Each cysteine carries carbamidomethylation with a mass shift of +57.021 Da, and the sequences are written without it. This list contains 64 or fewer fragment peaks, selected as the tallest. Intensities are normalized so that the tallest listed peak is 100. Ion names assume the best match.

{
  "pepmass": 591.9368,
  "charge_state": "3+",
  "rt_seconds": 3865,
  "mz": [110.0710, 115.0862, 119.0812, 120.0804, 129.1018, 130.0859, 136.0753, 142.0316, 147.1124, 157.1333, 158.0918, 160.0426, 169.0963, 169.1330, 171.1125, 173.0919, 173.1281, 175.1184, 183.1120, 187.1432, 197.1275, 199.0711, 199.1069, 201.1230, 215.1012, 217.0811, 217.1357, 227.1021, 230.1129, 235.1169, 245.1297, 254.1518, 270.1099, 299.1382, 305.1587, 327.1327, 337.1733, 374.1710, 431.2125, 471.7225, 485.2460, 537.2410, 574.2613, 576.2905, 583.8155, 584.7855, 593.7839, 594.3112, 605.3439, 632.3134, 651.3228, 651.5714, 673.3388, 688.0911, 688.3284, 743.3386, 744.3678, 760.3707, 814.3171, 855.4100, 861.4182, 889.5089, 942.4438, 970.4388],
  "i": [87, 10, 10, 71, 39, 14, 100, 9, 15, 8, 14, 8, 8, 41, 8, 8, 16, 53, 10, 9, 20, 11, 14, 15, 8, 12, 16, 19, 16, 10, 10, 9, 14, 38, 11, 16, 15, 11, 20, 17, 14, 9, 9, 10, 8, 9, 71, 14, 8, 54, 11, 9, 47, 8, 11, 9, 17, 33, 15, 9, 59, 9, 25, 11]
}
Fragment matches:
imm Y	136.0753
imm F	120.0804
y7	861.4182
y5	632.3134
y1	175.1184
a2	299.1382
y6	760.3707
y7++	431.2125
b2	327.1327
b7	814.3171
y1-NH3	158.0918
y4	485.2460
y6-NH3	743.3386
Leading candidate: YYEAADTVTQFD(-18.01)NVR
Match confidence: 85%
Next best: none found
Modifications: dehydration on D12; Chemical formula: C79H112N20O27; Precursor mass error: -6.8 ppm; Bonds covered: 7 of 14; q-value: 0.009; Protein's organism: Homo sapiens; Neutral mass: 1772.789 Da

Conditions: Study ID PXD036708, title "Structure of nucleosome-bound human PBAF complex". The sample derives from Homo sapiens. Conditions of this sample: strain: Expi293F; material: purified recombinant PBAF complex bound to acetylated nucleosome; treatment: DSS cross-linking with ADP-BeF3. The digesting enzyme was trypsin. Spectra were acquired by HCD fragmentation; the instrument was Q Exactive.